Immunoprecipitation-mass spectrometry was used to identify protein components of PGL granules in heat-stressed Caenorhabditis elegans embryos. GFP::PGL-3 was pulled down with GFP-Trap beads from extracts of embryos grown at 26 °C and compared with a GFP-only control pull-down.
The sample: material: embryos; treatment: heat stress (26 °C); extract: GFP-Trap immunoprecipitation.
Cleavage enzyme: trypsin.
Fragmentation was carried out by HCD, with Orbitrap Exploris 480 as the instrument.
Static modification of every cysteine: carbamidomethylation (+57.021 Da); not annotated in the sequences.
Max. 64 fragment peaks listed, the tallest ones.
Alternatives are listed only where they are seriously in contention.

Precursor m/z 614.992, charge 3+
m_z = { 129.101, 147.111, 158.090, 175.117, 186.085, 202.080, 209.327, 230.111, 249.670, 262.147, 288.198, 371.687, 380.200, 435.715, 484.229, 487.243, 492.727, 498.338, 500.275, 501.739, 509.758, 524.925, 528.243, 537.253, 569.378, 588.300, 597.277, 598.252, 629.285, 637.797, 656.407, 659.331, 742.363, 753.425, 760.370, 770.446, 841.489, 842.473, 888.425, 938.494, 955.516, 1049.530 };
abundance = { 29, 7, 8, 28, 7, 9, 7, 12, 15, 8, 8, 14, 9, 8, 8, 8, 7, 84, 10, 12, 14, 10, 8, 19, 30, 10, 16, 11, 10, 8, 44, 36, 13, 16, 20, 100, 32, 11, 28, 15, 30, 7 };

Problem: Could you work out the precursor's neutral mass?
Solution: Taking the proton mass 1.00728 off the m/z and then multiplying by 3 gives 1841.954 Da.

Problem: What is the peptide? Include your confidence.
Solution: KQETTATQNANSAPLLR
Conf.: 99%

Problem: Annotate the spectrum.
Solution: 770.45 = y7, 498.34 = y4, 656.41 = y6, 659.33 = b6, 841.49 = y8, 569.38 = y5, 955.52 = y9, 888.43 = b8, 175.12 = y1, 760.37 = b7, 537.25 = b10++, 753.43 = y7-NH3, 938.49 = y9-NH3, 249.67 = y4++, 371.69 = b7-H2O++, 742.36 = b7-H2O, 230.11 = TQ internal, 501.74 = b9++, 629.29 = b12-NH3++, 588.30 = b5, 202.08 = NS internal, 288.20 = y2, 637.80 = b12++, 158.09 = y1-NH3, 435.72 = b8-H2O++, 487.24 = b4, 492.73 = b9-H2O++, 186.09 = NA internal

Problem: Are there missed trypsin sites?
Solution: Uncut after K1; total 1.